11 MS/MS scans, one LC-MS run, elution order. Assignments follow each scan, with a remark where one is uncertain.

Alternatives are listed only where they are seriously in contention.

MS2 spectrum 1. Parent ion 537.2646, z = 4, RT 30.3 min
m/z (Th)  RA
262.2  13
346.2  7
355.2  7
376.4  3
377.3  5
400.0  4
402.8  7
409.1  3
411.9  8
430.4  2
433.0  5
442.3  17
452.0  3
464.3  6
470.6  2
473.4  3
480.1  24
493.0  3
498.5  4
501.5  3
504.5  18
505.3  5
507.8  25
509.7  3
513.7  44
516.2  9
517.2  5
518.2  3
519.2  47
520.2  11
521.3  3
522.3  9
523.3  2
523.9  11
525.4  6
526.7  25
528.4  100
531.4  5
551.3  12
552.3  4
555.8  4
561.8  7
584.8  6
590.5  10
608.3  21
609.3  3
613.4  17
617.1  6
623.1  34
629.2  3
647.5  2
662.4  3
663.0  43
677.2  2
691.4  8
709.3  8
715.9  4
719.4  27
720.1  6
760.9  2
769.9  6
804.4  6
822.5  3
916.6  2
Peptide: (+229.16)-YN(+0.98)HSHDQLVLTGSSDSR [likely]; else (+229.16)-YNHSHDQ(+0.98)LVLTGSSDSR [unlikely]
Positional isomers that this scan does not fully resolve.
Measured neutral mass: 2145.029 Da
Peak annotations, assuming the first: 262.2: y2 | 377.3: y3 | 464.3: y4 | 551.3: y5 | 608.3: y6 | 709.3: y7 | 822.5: y8 | 411.9: y8²⁺ | 613.4: b8²⁺ | 663.0: b9²⁺ | 442.3: b9³⁺ | 719.4: b10²⁺ | 480.1: b10³⁺ | 769.9: b11²⁺ | 513.7: b11³⁺ | 691.4: y7-H2O | 552.3: y5 isotope | 609.3: y6 isotope

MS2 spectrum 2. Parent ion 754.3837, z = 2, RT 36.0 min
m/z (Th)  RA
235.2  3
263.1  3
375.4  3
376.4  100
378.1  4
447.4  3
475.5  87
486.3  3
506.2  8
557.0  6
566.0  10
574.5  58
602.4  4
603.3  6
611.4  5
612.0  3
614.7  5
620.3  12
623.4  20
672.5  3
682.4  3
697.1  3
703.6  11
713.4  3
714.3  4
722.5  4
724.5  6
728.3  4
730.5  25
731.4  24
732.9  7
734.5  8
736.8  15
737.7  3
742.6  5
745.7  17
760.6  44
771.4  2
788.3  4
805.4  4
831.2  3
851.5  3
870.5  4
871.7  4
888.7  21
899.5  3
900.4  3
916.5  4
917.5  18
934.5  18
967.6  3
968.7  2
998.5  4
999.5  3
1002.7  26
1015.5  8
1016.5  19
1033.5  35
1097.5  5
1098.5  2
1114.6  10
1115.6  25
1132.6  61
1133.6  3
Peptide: DFDQNQGEVVK(+229.16) [confident]
Modified residues: a TMT 6/10/11-plex tag on K11; Molecular formula: C62[13C]4H103N16[15N]O23; Calculated monoisotopic mass: 1506.7517 Da; Bond coverage: 10 of 10; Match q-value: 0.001; Measured neutral mass: 1506.753 Da
Peak annotations: 376.4: y1 | 475.5: y2 | 574.5: y3 | 703.6: y4 | 760.6: y5 | 888.7: y6 | 1002.7: y7 | 566.0: y8²⁺ | 623.4: y9²⁺ | 697.1: y10²⁺ | 263.1: b2 | 378.1: b3 | 506.2: b4 | 620.3: b5 | 805.4: b7 | 934.5: b8 | 1033.5: b9 | 1132.6: b10 | 742.6: y5-H2O | 870.5: y6-H2O | 871.7: y6-NH3 | 602.4: b5-H2O | 603.3: b5-NH3 | 730.5: b6-H2O | 788.3: b7-NH3 | 916.5: b8-H2O | 917.5: b8-NH3 | 1015.5: b9-H2O | 1016.5: b9-NH3 | 1114.6: b10-H2O | 1115.6: b10-NH3 | 235.2: a2 | 745.7: parent-H2O²⁺ | 1133.6: b10 isotope

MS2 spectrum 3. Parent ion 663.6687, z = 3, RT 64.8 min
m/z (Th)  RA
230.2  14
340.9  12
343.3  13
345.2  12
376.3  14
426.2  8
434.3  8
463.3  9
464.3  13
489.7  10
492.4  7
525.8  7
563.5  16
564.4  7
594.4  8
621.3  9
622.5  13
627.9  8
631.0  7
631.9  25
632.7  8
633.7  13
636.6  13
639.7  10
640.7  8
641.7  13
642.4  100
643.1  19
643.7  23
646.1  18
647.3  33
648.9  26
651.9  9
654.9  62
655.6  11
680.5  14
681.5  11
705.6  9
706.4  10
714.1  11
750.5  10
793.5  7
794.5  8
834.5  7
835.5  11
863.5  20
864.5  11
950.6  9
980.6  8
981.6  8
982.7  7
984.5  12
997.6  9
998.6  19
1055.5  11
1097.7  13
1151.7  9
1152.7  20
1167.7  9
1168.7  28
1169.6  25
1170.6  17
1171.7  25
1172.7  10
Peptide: (+229.16)-LLSHLGQM(+15.99)GQDEMQR as its M+1 isotope [confident]
Modified residues: a TMT 6/10/11-plex tag on the N-terminus and oxidation on M8; Molecular formula: C79[13C]4H139N24[15N]O27S2; Calculated monoisotopic mass: 1986.9818 Da; Bond coverage: 6 of 14; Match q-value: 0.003; Measured neutral mass: 1987.984 Da (M+1 peak)
Peak annotations: 434.3: y3 | 863.5: y7 | 654.9: y11²⁺ | 343.3: b1 | 680.5: b4 | 340.9: b4²⁺ | 793.5: b5 | 426.2: b6²⁺ | 834.5: b13-H2O²⁺ | 563.5: b8²⁺ or y4 | 647.3: b10-H2O²⁺ or b10-NH3²⁺ | 864.5: y7 isotope

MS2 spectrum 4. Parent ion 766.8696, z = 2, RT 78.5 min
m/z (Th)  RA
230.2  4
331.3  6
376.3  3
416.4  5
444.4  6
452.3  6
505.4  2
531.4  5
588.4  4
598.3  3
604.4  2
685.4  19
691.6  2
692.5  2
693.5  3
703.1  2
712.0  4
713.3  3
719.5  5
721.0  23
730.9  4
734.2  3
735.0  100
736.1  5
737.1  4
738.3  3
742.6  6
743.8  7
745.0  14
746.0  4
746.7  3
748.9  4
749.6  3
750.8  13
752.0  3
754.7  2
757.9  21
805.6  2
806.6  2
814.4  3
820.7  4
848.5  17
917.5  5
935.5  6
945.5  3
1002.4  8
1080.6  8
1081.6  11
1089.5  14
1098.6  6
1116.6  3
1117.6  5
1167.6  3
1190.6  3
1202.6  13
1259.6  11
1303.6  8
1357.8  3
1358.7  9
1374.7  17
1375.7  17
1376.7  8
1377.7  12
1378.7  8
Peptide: unidentified
Measured neutral mass: 1531.725 Da

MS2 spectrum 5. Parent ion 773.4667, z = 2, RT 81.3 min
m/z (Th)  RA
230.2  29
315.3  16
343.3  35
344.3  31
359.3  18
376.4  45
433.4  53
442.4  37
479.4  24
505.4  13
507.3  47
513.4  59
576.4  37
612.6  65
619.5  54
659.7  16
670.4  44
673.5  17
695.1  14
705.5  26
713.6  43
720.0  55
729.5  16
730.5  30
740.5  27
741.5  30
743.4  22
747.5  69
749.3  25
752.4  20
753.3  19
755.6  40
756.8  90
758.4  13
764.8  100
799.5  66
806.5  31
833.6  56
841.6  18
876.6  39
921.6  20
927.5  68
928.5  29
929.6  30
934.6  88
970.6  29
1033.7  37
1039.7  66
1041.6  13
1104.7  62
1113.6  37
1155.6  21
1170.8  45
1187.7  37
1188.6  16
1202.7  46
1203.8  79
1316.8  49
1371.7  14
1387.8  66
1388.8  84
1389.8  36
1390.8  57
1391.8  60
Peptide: (+229.16)-IVAVTGAEAQ(+0.98)K(+229.16) [confident]
Modified residues: a TMT 6/10/11-plex tag on the N-terminus, deamidation on Q10 and a TMT 6/10/11-plex tag on K11; Molecular formula: C63[13C]8H122N14[15N]2O21; Calculated monoisotopic mass: 1544.9180 Da; Bond coverage: 9 of 10; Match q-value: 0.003; Measured neutral mass: 1544.919 Da
Peak annotations: 376.4: y1 | 505.4: y2 | 576.4: y3 | 705.5: y4 | 833.6: y6 | 934.6: y7 | 1033.7: y8 | 1104.7: y9 | 1203.8: y10 | 343.3: b1 | 442.4: b2 | 513.4: b3 | 612.6: b4 | 713.6: b5 | 841.6: b7 | 970.6: b8 | 1041.6: b9 | 1170.8: b10 | 359.3: y1-NH3 | 315.3: a1 | 764.8: parent-H2O²⁺

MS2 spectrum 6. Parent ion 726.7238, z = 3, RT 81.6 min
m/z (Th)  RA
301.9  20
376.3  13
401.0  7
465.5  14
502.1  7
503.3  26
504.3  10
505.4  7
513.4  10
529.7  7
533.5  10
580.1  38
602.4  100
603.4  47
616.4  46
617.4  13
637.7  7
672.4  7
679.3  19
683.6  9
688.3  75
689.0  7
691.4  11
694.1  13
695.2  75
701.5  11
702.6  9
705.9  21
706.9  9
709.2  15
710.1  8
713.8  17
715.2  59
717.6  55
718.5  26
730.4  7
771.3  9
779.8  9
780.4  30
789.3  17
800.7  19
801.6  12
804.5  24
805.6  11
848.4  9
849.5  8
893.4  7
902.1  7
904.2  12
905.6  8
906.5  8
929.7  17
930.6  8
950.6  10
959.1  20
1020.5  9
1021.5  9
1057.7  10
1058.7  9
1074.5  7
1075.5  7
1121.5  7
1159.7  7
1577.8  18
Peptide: (+229.16)-SSVLIAQ(+0.98)QTDTSDPEK(+229.16) [possible]
Measured neutral mass: 2177.150 Da
Peak annotations: 376.3: y1 | 602.4: y3 | 301.9: y3²⁺ | 717.6: y4 | 804.5: y5 | 905.6: y6 | 1020.5: y7 | 1121.5: y8 | 503.3: b3 | 616.4: b4 | 800.7: b6 | 401.0: b6²⁺ | 929.7: b7 | 465.5: b7²⁺ | 1057.7: b8 | 529.7: b8²⁺ | 580.1: b9²⁺ | 637.7: b10²⁺ | 688.3: b11²⁺ | 789.3: b13²⁺ | 902.1: b15²⁺ | 701.5: a5 | 504.3: b3 isotope | 603.4: y3 isotope | 617.4: b4 isotope | 718.5: y4 isotope | 801.6: b6 isotope | 805.6: y5 isotope | 930.6: b7 isotope

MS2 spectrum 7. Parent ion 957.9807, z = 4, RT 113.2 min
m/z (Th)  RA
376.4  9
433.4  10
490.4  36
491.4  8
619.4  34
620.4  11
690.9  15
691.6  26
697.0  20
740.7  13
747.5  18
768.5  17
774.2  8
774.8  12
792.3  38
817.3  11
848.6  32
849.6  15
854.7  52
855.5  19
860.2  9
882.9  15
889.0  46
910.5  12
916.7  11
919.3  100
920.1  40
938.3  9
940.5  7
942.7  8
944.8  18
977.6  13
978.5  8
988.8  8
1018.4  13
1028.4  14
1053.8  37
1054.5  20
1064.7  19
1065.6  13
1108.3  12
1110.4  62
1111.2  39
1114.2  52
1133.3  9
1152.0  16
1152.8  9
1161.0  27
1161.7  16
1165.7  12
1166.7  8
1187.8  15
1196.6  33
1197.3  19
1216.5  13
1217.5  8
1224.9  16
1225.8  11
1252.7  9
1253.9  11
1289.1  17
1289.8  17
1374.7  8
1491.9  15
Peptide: (+229.16)-LLQ(+0.98)HPSIC(+57.02)SDPTEEPTALTAGQSTSETQEGGK(+229.16) [probable]; else (+229.16)-LLQHPSIC(+57.02)SDPTEEPTALTAGQSTSETQEGGK(+229.16) as its M+1 isotope [unlikely]
Either deamidation, or the instrument picked a heavier isotope.
Modified residues: a TMT 6/10/11-plex tag on the N-terminus, deamidation on Q3, carbamidomethylation on C8 and a TMT 6/10/11-plex tag on K32; Molecular formula: C155[13C]8H264N40[15N]2O61S; Calculated monoisotopic mass: 3827.8777 Da; Bond coverage: 17 of 31; Measured neutral mass: 3827.894 Da
Peak annotations, assuming the first: 376.4: y1 | 433.4: y2 | 490.4: y3 | 619.4: y4 | 747.5: y5 | 848.6: y6 | 977.6: y7 | 1064.7: y8 | 1165.7: y9 | 1252.7: y10 | 690.9: y11²⁺ | 1224.9: y22²⁺ | 691.6: b10²⁺ | 919.3: b14²⁺ | 1053.8: b17²⁺ | 1110.4: b18²⁺ | 1161.0: b19²⁺ | 1196.6: b20²⁺ | 1187.8: b20-H2O²⁺ | 491.4: y3 isotope | 620.4: y4 isotope | 849.6: y6 isotope | 978.5: y7 isotope | 1065.6: y8 isotope | 1166.7: y9 isotope

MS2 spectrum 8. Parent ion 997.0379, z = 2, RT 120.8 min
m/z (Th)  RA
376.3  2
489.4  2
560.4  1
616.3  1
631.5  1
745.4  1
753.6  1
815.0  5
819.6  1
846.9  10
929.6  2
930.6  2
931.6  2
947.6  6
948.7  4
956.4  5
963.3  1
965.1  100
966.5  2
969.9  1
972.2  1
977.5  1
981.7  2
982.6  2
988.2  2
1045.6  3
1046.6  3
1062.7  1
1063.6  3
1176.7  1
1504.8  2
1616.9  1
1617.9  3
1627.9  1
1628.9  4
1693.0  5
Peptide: (+229.16)-APGM(+15.99)N(+0.98)TIDQGMAALK(+229.16) [likely]; else (+229.16)-APGM(+15.99)NTIDQGMAALK(+229.16) as its M+1 isotope [unlikely]; else (+229.16)-APGM(+15.99)NTIDQ(+0.98)GMAALK(+229.16) [unlikely]
Either deamidation, or the instrument picked a heavier isotope.
Measured neutral mass: 1992.061 Da
Peak annotations, assuming the first: 376.3: y1 | 560.4: y3 | 631.5: y4 | 819.6: y6 | 947.6: y7 | 1693.0: y14 | 846.9: y14²⁺ | 931.6: b7 | 1046.6: b8 | 1504.8: b13 | 1617.9: b14 | 1045.6: y8-NH3 | 988.2: parent-H2O²⁺ | 948.7: y7 isotope

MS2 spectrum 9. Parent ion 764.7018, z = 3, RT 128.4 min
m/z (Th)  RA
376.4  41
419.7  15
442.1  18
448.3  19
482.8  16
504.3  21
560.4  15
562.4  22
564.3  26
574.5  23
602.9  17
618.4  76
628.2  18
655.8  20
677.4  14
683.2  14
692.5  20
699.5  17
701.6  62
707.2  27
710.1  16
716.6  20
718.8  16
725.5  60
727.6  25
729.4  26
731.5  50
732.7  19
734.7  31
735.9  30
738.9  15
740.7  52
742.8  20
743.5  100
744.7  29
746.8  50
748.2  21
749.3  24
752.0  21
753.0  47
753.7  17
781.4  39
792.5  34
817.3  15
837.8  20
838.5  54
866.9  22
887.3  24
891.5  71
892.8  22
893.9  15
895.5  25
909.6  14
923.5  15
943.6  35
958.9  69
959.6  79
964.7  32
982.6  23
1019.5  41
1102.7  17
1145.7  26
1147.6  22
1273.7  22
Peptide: (+229.16)-NAFYIGSYQQC(+57.02)INEAQ(+0.98)R [probable]; else (+229.16)-NAFYIGSYQQC(+57.02)IN(+0.98)EAQR [unlikely]
Positional isomers that this scan does not fully resolve.
Modified residues: a TMT 6/10/11-plex tag on the N-terminus, carbamidomethylation on C11 and deamidation on Q16; Molecular formula: C97[13C]4H151N26[15N]O32S; Calculated monoisotopic mass: 2291.0844 Da; Bond coverage: 11 of 16; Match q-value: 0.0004; Measured neutral mass: 2291.084 Da
Peak annotations, assuming the first: 504.3: y4 | 618.4: y5 | 731.5: y6 | 891.5: y7 | 1019.5: y8 | 1147.6: y9 | 574.5: y9²⁺ | 655.8: y10²⁺ | 699.5: y11²⁺ | 562.4: b3 | 725.5: b4 | 982.6: b7 | 1145.7: b8 | 1273.7: b9 | 701.6: b10²⁺ | 781.4: b11²⁺ | 959.6: b14²⁺ | 692.5: b10-H2O²⁺ | 732.7: y6 isotope

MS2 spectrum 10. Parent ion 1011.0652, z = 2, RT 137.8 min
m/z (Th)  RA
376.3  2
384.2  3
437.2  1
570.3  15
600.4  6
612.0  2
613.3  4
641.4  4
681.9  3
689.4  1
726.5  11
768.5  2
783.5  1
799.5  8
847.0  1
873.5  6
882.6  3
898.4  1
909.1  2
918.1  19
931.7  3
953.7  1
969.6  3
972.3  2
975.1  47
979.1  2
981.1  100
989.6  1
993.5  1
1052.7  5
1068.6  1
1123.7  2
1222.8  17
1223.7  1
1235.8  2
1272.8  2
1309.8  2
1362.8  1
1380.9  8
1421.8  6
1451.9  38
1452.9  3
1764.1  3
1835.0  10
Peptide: (+229.16)-LASVPAGGAVAVSAAPGSAAPA [confident]
Modified residues: a TMT 6/10/11-plex tag on the N-terminus; Molecular formula: C86[13C]4H150N23[15N]O28; Calculated monoisotopic mass: 2020.1156 Da; Bond coverage: 12 of 21; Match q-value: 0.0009; Measured neutral mass: 2020.116 Da
Peak annotations: 570.3: y7 | 641.4: y8 | 799.5: y10 | 969.6: y12 | 1421.8: y18 | 600.4: b4 | 768.5: b6 | 882.6: b8 | 953.7: b9 | 1052.7: b10 | 1123.7: b11 | 1222.8: b12 | 1309.8: b13 | 1380.9: b14 | 1451.9: b15 | 1764.1: b19 | 1835.0: b20 | 1223.7: b12 isotope | 1452.9: b15 isotope

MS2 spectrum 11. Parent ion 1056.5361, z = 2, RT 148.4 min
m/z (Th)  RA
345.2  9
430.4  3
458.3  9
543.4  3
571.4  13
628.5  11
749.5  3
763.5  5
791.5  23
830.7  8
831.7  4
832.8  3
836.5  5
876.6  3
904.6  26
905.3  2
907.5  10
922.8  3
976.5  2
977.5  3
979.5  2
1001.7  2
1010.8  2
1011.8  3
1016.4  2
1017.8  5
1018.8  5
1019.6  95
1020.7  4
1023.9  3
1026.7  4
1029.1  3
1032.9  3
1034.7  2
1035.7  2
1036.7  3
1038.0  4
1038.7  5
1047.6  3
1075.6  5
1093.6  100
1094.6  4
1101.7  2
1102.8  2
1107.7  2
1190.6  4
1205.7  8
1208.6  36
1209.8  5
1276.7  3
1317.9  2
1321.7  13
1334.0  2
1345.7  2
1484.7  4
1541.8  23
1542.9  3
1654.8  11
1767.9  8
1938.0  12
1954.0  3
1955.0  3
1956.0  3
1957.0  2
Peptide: (+229.16)-DLLGYLN(+0.98)GEASTSASIDR [confident]
Modified residues: a TMT 6/10/11-plex tag on the N-terminus and deamidation on N7; Molecular formula: C87[13C]4H147N22[15N]O34; Calculated monoisotopic mass: 2111.0585 Da; Bond coverage: 11 of 17; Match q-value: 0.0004; Measured neutral mass: 2111.058 Da
Peak annotations: 749.5: y7 | 836.5: y8 | 907.5: y9 | 1093.6: y11 | 1208.6: y12 | 1321.7: y13 | 1484.7: y14 | 1541.8: y15 | 1654.8: y16 | 1767.9: y17 | 345.2: b1 | 458.3: b2 | 571.4: b3 | 628.5: b4 | 791.5: b5 | 904.6: b6 | 1019.6: b7 | 1205.7: b9 | 1276.7: b10 | 1938.0: b17 | 1075.6: y11-H2O | 1190.6: y12-H2O | 1001.7: b7-H2O | 1345.7: b11-H2O | 430.4: a2 | 763.5: a5 | 876.6: a6 | 1047.6: parent-H2O²⁺ | 1020.7: b7 isotope | 1094.6: y11 isotope | 1542.9: y15 isotope

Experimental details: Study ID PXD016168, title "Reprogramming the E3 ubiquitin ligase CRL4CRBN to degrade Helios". In terms of species, the sample is from Homo sapiens. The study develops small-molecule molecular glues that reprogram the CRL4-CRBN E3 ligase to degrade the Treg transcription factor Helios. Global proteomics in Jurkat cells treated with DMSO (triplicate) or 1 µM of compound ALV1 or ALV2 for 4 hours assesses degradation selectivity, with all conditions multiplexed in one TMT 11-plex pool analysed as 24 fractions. Peptides were generated by digestion with trypsin. Recorded with CID fragmentation (instrument: Orbitrap Fusion Lumos). Fragments were measured at unit resolution, so match them within 0.5 m/z.